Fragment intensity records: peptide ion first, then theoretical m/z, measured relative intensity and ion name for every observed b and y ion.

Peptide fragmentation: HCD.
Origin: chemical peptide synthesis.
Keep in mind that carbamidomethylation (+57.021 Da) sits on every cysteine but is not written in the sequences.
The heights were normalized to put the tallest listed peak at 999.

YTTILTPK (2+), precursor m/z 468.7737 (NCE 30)
147.113	60	y1
244.166	759	y2
265.118	250	b2
286.194	20	y5(2+)
345.213	290	y3
458.297	220	y4
571.381	200	y5
672.429	999	y6
773.477	430	y7

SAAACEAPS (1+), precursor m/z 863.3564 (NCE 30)
203.103	999	y2
230.114	579	b3
274.140	290	y3
301.151	989	b4
590.224	979	b6
661.261	679	b7

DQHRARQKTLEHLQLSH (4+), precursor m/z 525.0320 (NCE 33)
156.077	999	y1
243.109	129	y2
299.171	64	y5(2+)
356.193	64	y3
367.701	97	y6(2+)
484.251	129	y4
500.931	516	b12(3+)
510.776	32	b8(2+)
538.625	193	b13(3+)
539.288	129	y9(2+)
581.312	290	b14(3+)
597.336	161	y5
619.006	97	b15(3+)
648.017	64	b16(3+)
682.363	161	b11(2+)
750.893	161	b12(2+)
807.435	32	b13(2+)

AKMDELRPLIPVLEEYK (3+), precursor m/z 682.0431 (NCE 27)
147.113	30	y1
200.139	60	b2
310.176	30	y2
331.180	10	b3
422.721	20	b7(2+)
439.237	60	y7(2+)
527.789	10	b9(2+)
584.331	80	b10(2+)
632.858	10	b11(2+)
681.345	10	y5
682.392	999	b12(2+)
735.440	30	y12(2+)
799.961	30	y13(2+)
803.455	20	b14(2+)
844.435	10	b7
857.475	90	y14(2+)
867.977	30	b15(2+)
877.467	80	y7
922.995	290	y15(2+)
1167.655	30	b10

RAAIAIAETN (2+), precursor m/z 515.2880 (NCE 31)
133.061	649	y1
234.108	739	y2
298.698	60	b6(2+)
334.216	160	b7(2+)
363.151	40	y3
398.737	20	b8(2+)
412.267	90	b4
434.188	40	y4
449.261	80	b9(2+)
483.304	320	b5
596.388	799	b6
667.425	659	b7
796.468	999	b8
897.515	320	b9

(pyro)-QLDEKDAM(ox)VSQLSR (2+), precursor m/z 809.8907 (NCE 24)
175.119	150	y1
262.151	190	y2
340.150	110	b3
375.235	160	y3
469.193	50	b4
503.294	140	y4
575.798	430	y10(2+)
590.326	450	y5
597.288	40	b5
640.319	999	y11(2+)
689.394	270	y6
697.833	150	y12(2+)
712.315	370	b6
783.352	150	b7
836.429	220	y7
907.467	350	y8
930.387	60	b8
1022.494	579	y9
1029.456	110	b9
1116.488	40	b10
1150.589	120	y10
1244.546	50	b11
1357.630	50	b12

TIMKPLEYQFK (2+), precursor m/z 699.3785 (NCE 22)
147.113	60	y1
215.139	370	b2
294.181	110	y2
346.180	180	b3
422.240	30	y3
462.745	20	y7(2+)
474.274	80	b4
526.792	190	y8(2+)
552.792	30	b9(2+)
585.303	130	y4
592.313	509	y9(2+)
626.326	10	b10(2+)
648.855	40	y10(2+)
684.411	20	b6
714.346	30	y5
813.454	90	b7
827.430	20	y6
924.483	999	y7
976.517	20	b8
1052.578	140	y8
1104.576	80	b9
1183.618	200	y9
1251.644	50	b10